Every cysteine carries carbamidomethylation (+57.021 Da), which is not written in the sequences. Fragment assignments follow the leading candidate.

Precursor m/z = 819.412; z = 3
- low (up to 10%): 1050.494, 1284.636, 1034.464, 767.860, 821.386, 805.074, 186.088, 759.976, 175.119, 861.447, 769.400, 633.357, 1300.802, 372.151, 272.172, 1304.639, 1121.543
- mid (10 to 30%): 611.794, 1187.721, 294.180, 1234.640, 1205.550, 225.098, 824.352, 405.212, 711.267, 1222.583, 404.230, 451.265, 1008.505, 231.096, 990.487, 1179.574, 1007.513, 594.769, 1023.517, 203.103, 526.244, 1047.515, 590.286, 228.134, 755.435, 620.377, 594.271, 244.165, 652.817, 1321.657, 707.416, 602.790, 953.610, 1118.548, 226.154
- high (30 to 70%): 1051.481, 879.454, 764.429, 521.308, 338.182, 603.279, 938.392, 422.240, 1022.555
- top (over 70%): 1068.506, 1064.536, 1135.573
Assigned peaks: y2 = 294.180; y3 = 422.240; y4 = 521.308; y5 = 620.377; y6 = 707.416; y7 = 764.429; y8 = 879.454; y9 = 1007.513; y10 = 1064.536; y11 = 1135.573; y12 = 1234.640; b2 = 231.096; b6 = 711.267; b7 = 824.352; b8 = 938.392; b9 = 1051.481; b9^2+ = 526.244; b10 = 1222.583; b10^2+ = 611.794; b11 = 1321.657; y3-18 = 404.230; y3-17 = 405.212; y8-18 = 861.447; y9-17 = 990.487; y10-17 = 1047.515; y11-17 = 1118.548; b9-17 = 1034.464; b10-17 = 1205.550; b10-18^2+ = 602.790; b10-17^2+ = 603.279; b11-17^2+ = 652.817; a2 = 203.103; internal GQ = 186.088; internal IN = 228.134; internal AGQD = 372.151
Candidates: {"TENNDHINLK[Carbamyl]VAGQDGSVVQFK": "99%"}
Chemical formula: C104H166N32O37
Calculated monoisotopic mass: 2455.2092 Da
Explained intensity: 65%
Backbone bonds with an ion: 16 of 21
Taxon: Homo sapiens
Observed mass: 2455.214 Da
Stretches of unproven order: T1-E2, N3-H6, F21-K22

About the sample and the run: Material from Homo sapiens was analysed. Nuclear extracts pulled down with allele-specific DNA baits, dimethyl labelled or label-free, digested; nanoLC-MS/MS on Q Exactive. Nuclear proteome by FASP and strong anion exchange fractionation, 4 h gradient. Sample details: strain: LoVo. The proteins were cleaved with trypsin. The spectra were recorded with HCD fragmentation.